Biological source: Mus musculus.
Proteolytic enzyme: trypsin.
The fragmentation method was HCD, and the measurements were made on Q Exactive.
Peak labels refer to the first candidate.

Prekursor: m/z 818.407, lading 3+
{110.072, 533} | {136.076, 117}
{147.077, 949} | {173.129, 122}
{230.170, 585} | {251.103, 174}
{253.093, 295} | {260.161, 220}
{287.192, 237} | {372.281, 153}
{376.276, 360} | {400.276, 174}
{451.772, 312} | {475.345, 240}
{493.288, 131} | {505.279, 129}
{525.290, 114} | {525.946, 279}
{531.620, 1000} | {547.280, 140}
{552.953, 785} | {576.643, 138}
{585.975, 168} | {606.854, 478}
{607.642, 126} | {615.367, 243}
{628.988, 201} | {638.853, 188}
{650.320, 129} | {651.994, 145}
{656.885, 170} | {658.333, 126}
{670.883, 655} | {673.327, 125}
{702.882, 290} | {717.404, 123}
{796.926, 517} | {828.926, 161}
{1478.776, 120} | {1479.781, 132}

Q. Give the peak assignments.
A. 147.077 (y1 +Q); 260.161 (y2 +L); 287.192 (b1 +(tmt)-G); 451.772 (b4^2 +K(tmt)EE); 525.290 (b5^2 +M(ox)); 638.853 (b7^2 +LN); 702.882 (b8^2 +Q); 828.926 (b10^2 +HD); 110.072 (immonium H); 136.076 (immonium Y); 230.170 (tag ion)

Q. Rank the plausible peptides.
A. (tmt)-GK(tmt)EEM(ox)LNQHDYESASLQ - 0.99